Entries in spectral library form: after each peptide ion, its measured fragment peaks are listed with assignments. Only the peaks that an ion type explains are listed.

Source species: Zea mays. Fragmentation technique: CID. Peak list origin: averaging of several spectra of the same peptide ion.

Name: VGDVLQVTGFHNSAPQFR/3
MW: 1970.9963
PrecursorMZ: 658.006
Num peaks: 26
272.119 216 b3
343.190 238 a4
371.187 177 b4
385.198 100 int(GDVL)
456.274 109 a5
478.734 91 y8^2+
484.270 168 b5
547.289 221 y4
580.776 150 y10^2+
612.323 174 b6
631.297 465 y11^2+
680.831 651 y12^2+
705.355 126 y6
711.393 81 b7
735.856 89 y13-18^2+
736.352 293 y13-17^2+
744.859 879 y13^2+
801.400 999 y14^2+
819.398 232 y7
850.937 187 y15^2+
908.450 249 y16^2+
928.441 51 y17-17^2+
936.959 478 y17^2+
956.460 92 y8
1261.583 50 y11
1262.583 57 y11 iso1
Confidence: near certain, 99%